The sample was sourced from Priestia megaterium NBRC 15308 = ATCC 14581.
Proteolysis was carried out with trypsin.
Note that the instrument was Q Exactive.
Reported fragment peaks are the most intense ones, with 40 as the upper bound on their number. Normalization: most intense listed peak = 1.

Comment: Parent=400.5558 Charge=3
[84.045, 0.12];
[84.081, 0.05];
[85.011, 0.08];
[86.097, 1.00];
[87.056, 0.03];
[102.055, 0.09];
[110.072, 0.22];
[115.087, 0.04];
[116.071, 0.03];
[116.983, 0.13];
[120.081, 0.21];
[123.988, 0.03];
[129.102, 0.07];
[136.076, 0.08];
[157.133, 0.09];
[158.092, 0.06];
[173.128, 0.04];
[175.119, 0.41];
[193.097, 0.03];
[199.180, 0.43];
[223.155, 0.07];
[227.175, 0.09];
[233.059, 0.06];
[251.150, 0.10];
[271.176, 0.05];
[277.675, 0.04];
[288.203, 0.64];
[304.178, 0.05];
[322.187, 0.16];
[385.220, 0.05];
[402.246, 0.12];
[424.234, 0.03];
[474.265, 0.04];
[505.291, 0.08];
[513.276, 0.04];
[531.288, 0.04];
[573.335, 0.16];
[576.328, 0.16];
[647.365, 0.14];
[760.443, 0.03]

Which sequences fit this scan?
AIHIFSENLR
ID confidence: 99%

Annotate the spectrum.
86.097 Imm-L/I, 288.203 y(2)+, 175.119 y(1)+, 110.072 Imm-H, 120.081 Imm-F, 322.187 b(3)+, 402.246 y(3)+, 84.045 Imm-E-H2O, 251.150 internal IH, 102.055 Imm-E, 157.133 a(2)+, 223.155 internal IH-CO, 158.092 y(1)-NH3+, 304.178 b(3)-H2O+, 271.176 y(2)-NH3+, 385.220 y(3)-NH3+, 513.276 b(9)++, 531.288 y(4)+, 87.056 Imm-N

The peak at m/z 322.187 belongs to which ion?
Ion b(3)+ is the peak at m/z 322.187: the first 3 residues (AIH), charge 1+.

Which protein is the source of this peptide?
S1 RNA binding domain protein (BG04_2510, A0A0B6AUT3), residues 303 to 312.